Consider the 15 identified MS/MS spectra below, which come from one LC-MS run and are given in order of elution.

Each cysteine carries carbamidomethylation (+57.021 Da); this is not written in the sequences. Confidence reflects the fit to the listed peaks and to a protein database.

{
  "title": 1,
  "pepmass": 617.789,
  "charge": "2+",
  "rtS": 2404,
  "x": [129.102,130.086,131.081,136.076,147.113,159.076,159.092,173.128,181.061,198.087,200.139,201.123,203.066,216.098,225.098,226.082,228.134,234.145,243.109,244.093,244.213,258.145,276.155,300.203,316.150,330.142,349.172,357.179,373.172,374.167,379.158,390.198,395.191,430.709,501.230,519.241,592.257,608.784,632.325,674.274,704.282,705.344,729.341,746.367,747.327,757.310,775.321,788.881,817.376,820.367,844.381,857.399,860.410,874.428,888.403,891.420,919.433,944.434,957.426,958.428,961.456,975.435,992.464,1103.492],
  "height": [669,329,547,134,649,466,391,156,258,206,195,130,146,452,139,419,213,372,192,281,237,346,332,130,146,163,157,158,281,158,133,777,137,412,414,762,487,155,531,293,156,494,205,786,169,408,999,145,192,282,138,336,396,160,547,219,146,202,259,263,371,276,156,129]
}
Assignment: QNTWINEDSK
Confidence: 99%
Could also be: none
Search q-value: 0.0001; Order not fixed by the main ion series: Q1-N2, N6-E7
Labelled peaks:
* 129.10 = y1-H2O
* 130.09 = y1-NH3
* 147.11 = y1
* 159.09 = immonium W
* 225.10 = b2-H2O
* 226.08 = b2-NH3
* 234.15 = y2
* 243.11 = b2
* 349.17 = y3
* 357.18 = internal INE
* 592.26 = y5
* 608.78 = p-H2O 2+
* 705.34 = y6
* 891.42 = y7
* 975.44 = y8-NH3
* 992.46 = y8
Looks chimeric with: ASDERDTLSQNLENEK, charge 3, m/z 616.96; its peaks: b2 159.08, y2 276.16, y3 390.20, y4 519.24, y5 632.33, b6 674.27, y6 746.37, b7 775.32, y7 874.43, b8 888.40, y8 961.46, b10 1103.49

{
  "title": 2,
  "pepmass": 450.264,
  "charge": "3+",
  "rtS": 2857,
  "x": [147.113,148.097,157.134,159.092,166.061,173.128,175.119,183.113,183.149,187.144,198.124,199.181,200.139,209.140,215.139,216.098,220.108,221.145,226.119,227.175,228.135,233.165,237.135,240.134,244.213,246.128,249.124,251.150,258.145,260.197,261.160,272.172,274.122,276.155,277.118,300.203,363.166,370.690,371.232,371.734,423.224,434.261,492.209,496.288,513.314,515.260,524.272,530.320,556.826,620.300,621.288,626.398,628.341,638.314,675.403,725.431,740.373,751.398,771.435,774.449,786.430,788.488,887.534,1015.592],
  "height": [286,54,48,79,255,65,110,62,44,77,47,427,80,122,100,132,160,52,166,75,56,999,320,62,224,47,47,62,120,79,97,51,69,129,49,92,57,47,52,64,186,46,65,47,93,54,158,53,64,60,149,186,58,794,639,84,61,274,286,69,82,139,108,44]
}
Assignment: VHPQLYTHLLK
Confidence: 90%
Could also be: none
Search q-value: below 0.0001; Order not fixed by the main ion series: V1-H2, Y6-H8
Labelled peaks:
* 147.11 = y1
* 187.14 = y3 2+
* 209.14 = a2
* 237.14 = b2
* 260.20 = y2
* 556.83 = y9 2+
* 774.45 = y6
* 887.53 = y7
* 1015.59 = y8
Looks chimeric with: FINTFEK, charge 2, m/z 449.74; its peaks: b2 261.16, y2 276.16, y3 423.22, y4 524.27, y5 638.31, y6 751.40

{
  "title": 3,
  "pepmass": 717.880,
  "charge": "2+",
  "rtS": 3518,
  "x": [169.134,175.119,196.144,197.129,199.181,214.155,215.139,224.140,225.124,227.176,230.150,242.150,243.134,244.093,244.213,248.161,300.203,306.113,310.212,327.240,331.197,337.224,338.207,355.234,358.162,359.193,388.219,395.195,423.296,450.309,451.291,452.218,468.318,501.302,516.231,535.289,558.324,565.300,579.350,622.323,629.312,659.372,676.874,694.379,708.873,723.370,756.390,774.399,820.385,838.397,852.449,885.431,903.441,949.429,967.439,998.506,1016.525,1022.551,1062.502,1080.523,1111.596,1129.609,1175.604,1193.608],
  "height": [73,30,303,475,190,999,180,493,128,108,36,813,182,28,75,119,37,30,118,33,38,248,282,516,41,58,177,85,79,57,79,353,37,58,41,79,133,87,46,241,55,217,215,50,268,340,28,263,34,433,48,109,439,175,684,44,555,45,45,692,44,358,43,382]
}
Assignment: QLIIEDTGIGM[+15.9949]TK
Confidence: 99%
Could also be: none
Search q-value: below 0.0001; Order not fixed by the main ion series: Q1-L2, T12-K13
Labelled peaks:
* 199.18 = internal LI-CO
* 214.16 = a2
* 215.14 = internal IE-CO
* 224.14 = b2-H2O
* 225.12 = b2-NH3
* 227.18 = internal LI
* 230.15 = y2-H2O
* 242.15 = b2
* 243.13 = internal IE
* 248.16 = y2
* 306.11 = internal GM[+15.9949]T
* 327.24 = a3
* 331.20 = y3-CH4SO
* 337.22 = b3-H2O
* 338.21 = b3-NH3
* 355.23 = b3
* 358.16 = internal IED
* 388.22 = y4-CH4SO
* 395.20 = y3
* 450.31 = b4-H2O
* 451.29 = b4-NH3
* 452.22 = y4
* 468.32 = b4
* 501.30 = y5-CH4SO
* 558.32 = y6-CH4SO
* 565.30 = y5
* 579.35 = b5-H2O
* 622.32 = y6
* 659.37 = y7-CH4SO
* 694.38 = b6-H2O
* 708.87 = p-H2O 2+
* 723.37 = y7
* 774.40 = y8-CH4SO
* 820.39 = y8-H2O
* 838.40 = y8
* 852.45 = b8-H2O
* 903.44 = y9-CH4SO
* 949.43 = y9-H2O
* 967.44 = y9
* 1016.53 = y10-CH4SO
* 1022.55 = b10-H2O
* 1080.52 = y10
* 1129.61 = y11-CH4SO
* 1175.60 = y11-H2O
* 1193.61 = y11

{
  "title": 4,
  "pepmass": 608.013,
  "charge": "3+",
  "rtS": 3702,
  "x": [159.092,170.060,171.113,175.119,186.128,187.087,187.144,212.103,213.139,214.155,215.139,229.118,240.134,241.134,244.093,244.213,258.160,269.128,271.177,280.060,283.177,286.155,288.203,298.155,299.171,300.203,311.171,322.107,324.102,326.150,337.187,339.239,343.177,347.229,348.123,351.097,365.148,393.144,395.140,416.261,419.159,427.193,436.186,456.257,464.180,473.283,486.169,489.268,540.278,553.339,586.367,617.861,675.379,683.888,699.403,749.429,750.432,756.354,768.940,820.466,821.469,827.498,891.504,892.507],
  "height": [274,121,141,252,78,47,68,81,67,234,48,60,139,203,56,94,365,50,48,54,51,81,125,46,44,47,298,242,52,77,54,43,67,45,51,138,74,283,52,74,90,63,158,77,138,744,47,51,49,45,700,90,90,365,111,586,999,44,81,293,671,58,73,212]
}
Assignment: WVGLPNSQIKPIKVEN
Confidence: 90%
Could also be: none
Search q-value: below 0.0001; Order not fixed by the main ion series: W1-V2, P5-I9, P11-I12, K13-N16
Labelled peaks:
* 159.09 = immonium W
* 244.09 = y2-H2O
* 258.16 = a2
* 286.16 = b2
* 343.18 = b3
* 456.26 = b4
* 489.27 = y4
* 675.38 = y12-NH3 2+
* 683.89 = y12 2+
* 699.40 = y6
* 768.94 = y14 2+
* 827.50 = y7

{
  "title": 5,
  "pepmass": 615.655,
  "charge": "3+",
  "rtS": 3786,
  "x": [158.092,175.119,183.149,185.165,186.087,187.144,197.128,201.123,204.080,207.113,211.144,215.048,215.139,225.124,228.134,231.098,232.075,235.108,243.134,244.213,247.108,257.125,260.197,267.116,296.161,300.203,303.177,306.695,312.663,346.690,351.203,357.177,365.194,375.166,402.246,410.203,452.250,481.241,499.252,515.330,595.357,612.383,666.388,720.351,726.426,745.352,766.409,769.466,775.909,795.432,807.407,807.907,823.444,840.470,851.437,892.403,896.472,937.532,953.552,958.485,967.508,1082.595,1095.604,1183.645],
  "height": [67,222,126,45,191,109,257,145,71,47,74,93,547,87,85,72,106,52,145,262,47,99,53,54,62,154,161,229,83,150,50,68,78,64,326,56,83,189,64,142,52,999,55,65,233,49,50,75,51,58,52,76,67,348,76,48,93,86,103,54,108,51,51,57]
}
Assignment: EIANAYTELNNPIVQR
Confidence: 99%
Could also be: none
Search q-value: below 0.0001; Order not fixed by the main ion series: E1-I2, A3-A5
Labelled peaks:
* 158.09 = y1-NH3
* 175.12 = y1
* 183.15 = internal PI-CO
* 186.09 = internal AN
* 207.11 = internal AY-CO
* 211.14 = internal PI
* 215.14 = a2
* 225.12 = b2-H2O
* 228.13 = internal LN
* 231.10 = internal TE
* 235.11 = internal AY
* 243.13 = b2
* 257.13 = internal ANA
* 296.16 = b3-H2O
* 303.18 = y2
* 306.70 = y5 2+
* 357.18 = internal ELN
* 402.25 = y3
* 410.20 = b4-H2O
* 481.24 = b5-H2O
* 499.25 = b5
* 515.33 = y4
* 595.36 = y5-NH3
* 612.38 = y5
* 726.43 = y6
* 745.35 = b7-H2O
* 823.44 = y7-NH3
* 840.47 = y7
* 892.40 = b8
* 953.55 = y8
* 1082.60 = y9
* 1183.65 = y10
Looks chimeric with: ACEELM[+15.9949]KATETITGFK, charge 3, m/z 615.63; its peaks: b2 232.08, y3 351.20, y4 452.25, y8 896.47, y9 967.51, y10 1095.60

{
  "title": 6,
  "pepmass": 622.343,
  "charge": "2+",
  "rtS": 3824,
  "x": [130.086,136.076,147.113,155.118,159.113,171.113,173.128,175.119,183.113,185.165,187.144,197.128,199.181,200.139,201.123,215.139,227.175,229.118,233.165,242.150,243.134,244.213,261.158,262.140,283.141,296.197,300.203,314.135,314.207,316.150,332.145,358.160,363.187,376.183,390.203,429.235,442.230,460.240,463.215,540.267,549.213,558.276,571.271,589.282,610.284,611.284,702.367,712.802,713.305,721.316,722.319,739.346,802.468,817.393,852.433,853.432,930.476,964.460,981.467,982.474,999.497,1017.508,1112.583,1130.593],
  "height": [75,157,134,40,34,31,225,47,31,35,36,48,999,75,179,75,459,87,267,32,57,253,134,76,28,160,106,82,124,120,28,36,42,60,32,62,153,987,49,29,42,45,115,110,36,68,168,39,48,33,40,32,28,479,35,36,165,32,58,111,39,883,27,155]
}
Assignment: ILSIDLEPTDK
Confidence: 99%
Could also be: none
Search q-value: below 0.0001; Order not fixed by the main ion series: none
Labelled peaks:
* 130.09 = y1-NH3
* 147.11 = y1
* 173.13 = internal LS-CO
* 183.11 = internal LS-H2O
* 199.18 = a2
* 201.12 = internal LS
* 215.14 = internal LE-CO
* 227.18 = b2
* 229.12 = internal ID
* 243.13 = internal LE
* 262.14 = y2
* 296.20 = b3-H2O
* 314.14 = internal PTD
* 314.21 = b3
* 316.15 = internal SID
* 358.16 = internal DLE
* 363.19 = y3
* 429.24 = internal LSID
* 442.23 = y4-H2O
* 460.24 = y4
* 571.27 = y5-H2O
* 589.28 = y5
* 702.37 = y6
* 817.39 = y7
* 930.48 = y8
* 999.50 = y9-H2O
* 1017.51 = y9
* 1112.58 = y10-H2O
* 1130.59 = y10

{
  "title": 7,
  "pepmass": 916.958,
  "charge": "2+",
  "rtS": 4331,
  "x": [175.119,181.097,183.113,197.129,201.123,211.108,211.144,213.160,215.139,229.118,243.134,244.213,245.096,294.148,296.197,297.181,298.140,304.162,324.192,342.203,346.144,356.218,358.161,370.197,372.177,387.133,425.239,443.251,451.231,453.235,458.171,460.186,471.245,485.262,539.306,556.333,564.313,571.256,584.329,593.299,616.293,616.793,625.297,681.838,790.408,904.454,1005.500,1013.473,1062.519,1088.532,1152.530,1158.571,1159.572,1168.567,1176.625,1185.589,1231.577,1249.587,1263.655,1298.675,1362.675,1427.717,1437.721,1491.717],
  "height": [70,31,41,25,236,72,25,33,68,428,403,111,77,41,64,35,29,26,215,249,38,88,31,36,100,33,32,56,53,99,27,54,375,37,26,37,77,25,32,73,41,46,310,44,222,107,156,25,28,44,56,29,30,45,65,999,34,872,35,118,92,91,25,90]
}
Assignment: EVIELPM[+15.9949]TNPELFER
Confidence: 99%
Could also be: none
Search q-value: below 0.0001; Order not fixed by the main ion series: E1-V2, P10-E11
Labelled peaks:
* 175.12 = y1
* 201.12 = a2
* 211.11 = b2-H2O
* 211.14 = internal LP
* 213.16 = internal VI
* 215.14 = internal IE-CO
* 229.12 = b2
* 243.13 = internal IE
* 245.10 = internal PM[+15.9949]
* 304.16 = y2
* 324.19 = b3-H2O
* 342.20 = b3
* 346.14 = internal PM[+15.9949]T
* 356.22 = internal IEL
* 443.25 = a4
* 451.23 = y3
* 453.24 = b4-H2O
* 460.19 = internal PM[+15.9949]TN
* 471.25 = b4
* 556.33 = a5
* 564.31 = y4
* 584.33 = b5
* 593.30 = y10-CH4SO 2+
* 616.29 = y10-H2O 2+
* 616.79 = y10-H2O 2+ isotope
* 625.30 = y10 2+
* 681.84 = y11 2+
* 790.41 = y6
* 904.45 = y7
* 1005.50 = y8
* 1088.53 = y9-CH4SO
* 1152.53 = y9
* 1185.59 = y10-CH4SO
* 1231.58 = y10-H2O
* 1249.59 = y10
* 1298.68 = y11-CH4SO
* 1362.68 = y11
* 1427.72 = y12-CH4SO
* 1491.72 = y12

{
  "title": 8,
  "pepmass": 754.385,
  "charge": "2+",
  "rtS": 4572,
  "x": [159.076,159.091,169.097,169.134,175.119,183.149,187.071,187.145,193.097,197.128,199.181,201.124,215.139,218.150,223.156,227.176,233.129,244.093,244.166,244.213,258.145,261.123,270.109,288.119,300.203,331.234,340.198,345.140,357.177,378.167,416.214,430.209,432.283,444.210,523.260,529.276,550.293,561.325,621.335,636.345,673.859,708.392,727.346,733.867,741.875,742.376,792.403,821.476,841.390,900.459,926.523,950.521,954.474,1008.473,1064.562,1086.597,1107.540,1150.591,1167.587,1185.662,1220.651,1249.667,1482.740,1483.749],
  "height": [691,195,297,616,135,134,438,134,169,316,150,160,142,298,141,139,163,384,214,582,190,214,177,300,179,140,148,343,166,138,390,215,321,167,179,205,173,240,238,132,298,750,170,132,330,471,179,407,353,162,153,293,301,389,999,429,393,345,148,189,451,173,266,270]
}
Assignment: TGEGVNEIFETLAK
Confidence: 99%
Could also be: none
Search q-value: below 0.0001; Order not fixed by the main ion series: T1-G2, A13-K14
Labelled peaks:
* 159.08 = b2
* 201.12 = y2-NH3
* 218.15 = y2
* 244.09 = internal GEG
* 270.11 = b3-H2O
* 288.12 = b3
* 331.23 = y3
* 345.14 = b4
* 357.18 = internal NEI
* 378.17 = internal FET
* 416.21 = a5
* 432.28 = y4
* 444.21 = b5
* 561.33 = y5
* 708.39 = y6
* 821.48 = y7
* 950.52 = y8
* 1064.56 = y9
* 1220.65 = y11

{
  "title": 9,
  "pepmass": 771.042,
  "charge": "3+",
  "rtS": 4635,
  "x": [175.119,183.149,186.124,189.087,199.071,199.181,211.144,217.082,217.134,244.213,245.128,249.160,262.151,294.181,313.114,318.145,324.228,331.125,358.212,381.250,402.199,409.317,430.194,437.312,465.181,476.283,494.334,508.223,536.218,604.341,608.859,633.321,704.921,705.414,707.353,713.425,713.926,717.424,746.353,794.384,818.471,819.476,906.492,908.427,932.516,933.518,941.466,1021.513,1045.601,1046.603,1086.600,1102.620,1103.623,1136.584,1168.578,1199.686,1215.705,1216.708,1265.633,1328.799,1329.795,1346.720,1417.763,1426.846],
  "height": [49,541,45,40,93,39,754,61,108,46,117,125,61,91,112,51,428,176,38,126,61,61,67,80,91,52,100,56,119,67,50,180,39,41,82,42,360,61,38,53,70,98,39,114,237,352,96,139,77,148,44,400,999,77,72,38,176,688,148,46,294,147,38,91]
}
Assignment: DTNVPGYM[+15.9949]APLTEEQLEIFK
Confidence: 90%
Could also be: none
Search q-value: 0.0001; Order not fixed by the main ion series: D1-T2, P5-M8, P10-L11, T12-E13, E14-I18, F19-K20
Labelled peaks:
* 189.09 = a2
* 199.07 = b2-H2O
* 217.08 = b2
* 294.18 = y2
* 313.11 = b3-H2O
* 331.13 = b3
* 402.20 = a4
* 430.19 = b4
* 906.49 = y7
* 941.47 = y16 2+
* 1136.58 = y9
* 1346.72 = y11
* 1417.76 = y12
Looks chimeric with: IPIIGINTLQTISR, charge 2, m/z 769.97; its peaks: y1 175.12, b2 211.14, y2 262.15, b3 324.23, b4 437.31, y4 476.28, b5 494.33, y5 604.34, y6 717.42, y7 818.47, y8 932.52, y9 1045.60, y10 1102.62, y11 1215.71

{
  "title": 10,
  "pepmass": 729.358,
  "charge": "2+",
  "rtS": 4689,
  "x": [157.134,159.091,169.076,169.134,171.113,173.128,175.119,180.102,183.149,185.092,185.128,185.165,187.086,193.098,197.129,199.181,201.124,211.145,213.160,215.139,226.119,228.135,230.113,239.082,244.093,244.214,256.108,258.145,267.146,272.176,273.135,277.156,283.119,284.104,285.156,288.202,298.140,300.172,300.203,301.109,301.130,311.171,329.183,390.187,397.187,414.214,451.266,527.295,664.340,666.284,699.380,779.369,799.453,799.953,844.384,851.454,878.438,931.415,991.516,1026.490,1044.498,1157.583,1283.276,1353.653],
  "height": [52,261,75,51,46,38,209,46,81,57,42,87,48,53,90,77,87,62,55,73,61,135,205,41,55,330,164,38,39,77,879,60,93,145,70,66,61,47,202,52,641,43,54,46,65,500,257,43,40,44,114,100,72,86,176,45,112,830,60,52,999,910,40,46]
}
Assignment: NWLLSDYDYIR
Confidence: 99%
Could also be: none
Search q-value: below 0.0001; Order not fixed by the main ion series: N1-W2, D6-D8
Labelled peaks:
* 159.09 = immonium W
* 173.13 = internal LS-CO
* 175.12 = y1
* 201.12 = internal LS
* 272.18 = internal WL-CO
* 273.14 = a2
* 277.16 = internal YI
* 283.12 = b2-H2O
* 284.10 = b2-NH3
* 288.20 = y2
* 300.17 = internal WL
* 301.13 = b2
* 397.19 = b3-NH3
* 414.21 = b3
* 451.27 = y3
* 527.30 = b4
* 844.38 = y6
* 931.42 = y7
* 1026.49 = y8-H2O
* 1044.50 = y8
* 1157.58 = y9

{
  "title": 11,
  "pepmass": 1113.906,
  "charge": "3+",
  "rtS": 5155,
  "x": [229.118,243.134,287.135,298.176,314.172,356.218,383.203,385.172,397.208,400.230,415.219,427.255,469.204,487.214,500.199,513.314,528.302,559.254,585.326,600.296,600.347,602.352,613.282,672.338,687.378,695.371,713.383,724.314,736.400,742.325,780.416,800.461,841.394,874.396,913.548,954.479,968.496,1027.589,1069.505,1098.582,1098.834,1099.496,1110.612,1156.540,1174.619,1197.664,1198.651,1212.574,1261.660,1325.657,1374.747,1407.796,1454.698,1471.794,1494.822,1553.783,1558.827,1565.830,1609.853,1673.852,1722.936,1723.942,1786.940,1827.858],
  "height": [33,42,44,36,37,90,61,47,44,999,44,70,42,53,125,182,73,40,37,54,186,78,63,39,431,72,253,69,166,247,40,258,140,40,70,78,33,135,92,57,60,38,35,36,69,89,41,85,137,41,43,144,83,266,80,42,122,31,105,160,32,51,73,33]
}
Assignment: IIEATGQPSAEDLEVIDSPLSM[+15.9949]NLLSSLPQR
Confidence: 99%
Could also be: none
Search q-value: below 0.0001; Order not fixed by the main ion series: I1-E3, P8-A10, E11-D12, P29-R31
Labelled peaks:
* 229.12 = internal DL
* 243.13 = internal IE
* 287.14 = internal TGQ
* 298.18 = internal SPL
* 314.17 = internal IEA
* 356.22 = b3
* 383.20 = y3-NH3
* 385.17 = internal PSAE
* 400.23 = y3
* 415.22 = internal IEAT
* 427.26 = b4
* 500.20 = internal PSAED
* 513.31 = y4
* 528.30 = b5
* 559.25 = internal PLSM[+15.9949]N
* 585.33 = b6
* 600.35 = y5
* 613.28 = internal PSAEDL
* 672.34 = internal PLSM[+15.9949]NL
* 687.38 = y6
* 695.37 = b7-H2O
* 713.38 = b7
* 736.40 = y13 2+
* 800.46 = y7
* 913.55 = y8
* 968.50 = b10
* 1027.59 = y9
* 1174.62 = y10
* 1197.66 = y11-CH4SO
* 1212.57 = b12
* 1261.66 = y11
* 1325.66 = b13
* 1374.75 = y12
* 1407.80 = y13-CH4SO
* 1454.70 = b14
* 1471.79 = y13
* 1494.82 = y14-CH4SO
* 1553.78 = b15
* 1558.83 = y14
* 1609.85 = y15-CH4SO
* 1673.85 = y15
* 1722.94 = y16-CH4SO
* 1723.94 = y16-CH4SO isotope
* 1786.94 = y16

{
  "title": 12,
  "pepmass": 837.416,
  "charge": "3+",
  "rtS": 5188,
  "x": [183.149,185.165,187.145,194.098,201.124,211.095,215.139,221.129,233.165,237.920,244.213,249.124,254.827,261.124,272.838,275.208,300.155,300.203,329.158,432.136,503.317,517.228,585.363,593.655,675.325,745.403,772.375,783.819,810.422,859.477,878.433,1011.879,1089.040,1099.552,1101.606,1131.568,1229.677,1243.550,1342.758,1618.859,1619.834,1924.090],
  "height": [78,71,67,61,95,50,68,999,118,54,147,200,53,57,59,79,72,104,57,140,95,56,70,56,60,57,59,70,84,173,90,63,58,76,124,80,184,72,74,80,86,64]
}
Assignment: TFSDNDIVEM[+15.9949]LQEINEIVEKK
Confidence: 90%
Could also be: none
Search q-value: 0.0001; Order not fixed by the main ion series: T1-F2, S3-V8, E13-I14, N15-I17, V18-E19
Labelled peaks:
* 221.13 = a2
* 249.12 = b2
* 275.21 = y2
* 432.14 = internal SDND
* 503.32 = y4
* 745.40 = y12 2+
* 859.48 = y7
* 1101.61 = y9
* 1131.57 = y19 2+
* 1229.68 = y10
* 1342.76 = y11
* 1618.86 = y13

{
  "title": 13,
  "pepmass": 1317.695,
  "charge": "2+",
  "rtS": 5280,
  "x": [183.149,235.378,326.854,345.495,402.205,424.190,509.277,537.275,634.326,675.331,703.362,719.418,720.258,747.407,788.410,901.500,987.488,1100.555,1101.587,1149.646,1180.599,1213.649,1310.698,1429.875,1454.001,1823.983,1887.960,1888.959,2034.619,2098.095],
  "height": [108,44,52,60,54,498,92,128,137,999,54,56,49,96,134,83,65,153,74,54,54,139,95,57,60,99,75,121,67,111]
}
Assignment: YLM[+15.9949]LPIPSNVLM[+15.9949]ESIIIPQDTSK
Confidence: 90%
Could also be: none
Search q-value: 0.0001; Order not fixed by the main ion series: Y1-M3, P7-I15, P18-K23
Labelled peaks:
* 424.19 = b3
* 509.28 = a4
* 537.28 = b4
* 634.33 = b5
* 675.33 = y6
* 719.42 = a6
* 747.41 = b6
* 788.41 = y7
* 901.50 = y8
* 1213.65 = y11-NH3
* 1887.96 = y17
* 1888.96 = y17 isotope
* 2098.10 = y19

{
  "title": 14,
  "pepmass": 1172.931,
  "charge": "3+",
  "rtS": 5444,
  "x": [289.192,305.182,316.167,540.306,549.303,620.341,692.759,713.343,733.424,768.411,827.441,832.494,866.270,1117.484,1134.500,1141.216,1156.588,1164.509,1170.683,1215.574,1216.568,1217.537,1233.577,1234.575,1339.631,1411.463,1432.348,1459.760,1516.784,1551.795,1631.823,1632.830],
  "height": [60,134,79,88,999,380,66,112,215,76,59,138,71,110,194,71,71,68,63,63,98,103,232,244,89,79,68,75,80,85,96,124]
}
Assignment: YSGNPTSELNAVPIITDIDGDGINDIVLAPFASK
Confidence: 90%
Could also be: none
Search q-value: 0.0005; Order not fixed by the main ion series: Y1-A11, P13-I18, D19-I26, P30-F31, A32-K34
Labelled peaks:
* 305.18 = y3
* 316.17 = internal APF
* 540.31 = internal PIITD
* 549.30 = y5
* 620.34 = y6
* 733.42 = y7
* 832.49 = y8
* 1117.48 = b11-NH3
* 1134.50 = b11
* 1215.57 = b12-H2O
* 1233.58 = b12
* 1234.58 = b12 isotope
* 1631.82 = y16
* 1632.83 = y16 isotope

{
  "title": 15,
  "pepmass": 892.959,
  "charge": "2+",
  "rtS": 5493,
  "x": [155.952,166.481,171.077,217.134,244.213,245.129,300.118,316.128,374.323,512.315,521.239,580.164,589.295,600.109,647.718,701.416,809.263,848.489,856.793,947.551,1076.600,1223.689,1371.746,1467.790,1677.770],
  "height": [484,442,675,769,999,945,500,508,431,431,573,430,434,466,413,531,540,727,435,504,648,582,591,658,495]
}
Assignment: TSEPFFEVFVNEIVK
Confidence: 90%
Could also be: none
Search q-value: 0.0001; Order not fixed by the main ion series: T1-E3, P4-F5, V10-K15
Labelled peaks:
* 171.08 = b2-H2O
* 300.12 = b3-H2O
* 521.24 = internal EPFF
* 701.42 = y6
* 848.49 = y7
* 947.55 = y8
* 1076.60 = y9
* 1223.69 = y10
* 1467.79 = y12

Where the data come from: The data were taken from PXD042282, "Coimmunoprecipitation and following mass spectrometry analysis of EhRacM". Sampled organism(s): Entamoeba histolytica HM-1:IMSS. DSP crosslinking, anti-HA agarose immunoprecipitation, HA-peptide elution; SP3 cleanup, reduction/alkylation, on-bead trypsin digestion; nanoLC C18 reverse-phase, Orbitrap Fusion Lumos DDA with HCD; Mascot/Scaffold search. Recorded for this sample: strain: HM-1:IMSS; material: trophozoites; genotype: HA-EhRacM overexpression; treatment: DSP crosslinking; medium: BIS medium; extract: anti-HA co-immunoprecipitation eluate. Protease used: trypsin. The peptides were measured on Orbitrap Fusion Lumos.